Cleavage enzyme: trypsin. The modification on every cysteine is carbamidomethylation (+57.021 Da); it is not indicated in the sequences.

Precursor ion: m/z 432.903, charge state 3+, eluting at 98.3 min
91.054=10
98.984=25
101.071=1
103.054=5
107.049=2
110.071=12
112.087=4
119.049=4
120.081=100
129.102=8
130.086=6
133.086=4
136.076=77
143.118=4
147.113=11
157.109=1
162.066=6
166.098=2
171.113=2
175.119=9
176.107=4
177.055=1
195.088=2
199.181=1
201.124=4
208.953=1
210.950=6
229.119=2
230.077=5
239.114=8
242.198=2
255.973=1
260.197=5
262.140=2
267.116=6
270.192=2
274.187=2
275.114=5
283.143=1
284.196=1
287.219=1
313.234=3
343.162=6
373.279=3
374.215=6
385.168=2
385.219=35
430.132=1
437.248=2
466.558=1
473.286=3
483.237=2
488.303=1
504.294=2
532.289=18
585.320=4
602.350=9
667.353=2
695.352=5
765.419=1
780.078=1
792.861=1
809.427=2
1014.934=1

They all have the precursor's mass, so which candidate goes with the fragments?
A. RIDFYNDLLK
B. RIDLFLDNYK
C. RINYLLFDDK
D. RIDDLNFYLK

Selected: A, RIDFYNDLLK. Matched b and y ions: 10 for A, 4 for B, 3 for C and 4 for D.

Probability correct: 99%
Matched peaks: 112.087 (immonium R-NH3) | 120.081 (immonium F) | 129.102 (y1-H2O) | 130.086 (y1-NH3) | 136.076 (immonium Y) | 147.113 (y1) | 201.124 (internal ID-CO) | 229.119 (internal ID) | 230.077 (internal ND) | 242.198 (a2) | 260.197 (y2) | 270.192 (b2) | 343.162 (internal NDL) | 373.279 (y3) | 385.219 (b3) | 488.303 (y4) | 504.294 (a4) | 532.289 (b4) | 585.320 (y5-NH3) | 602.350 (y5) | 667.353 (a5) | 695.352 (b5) | 765.419 (y6)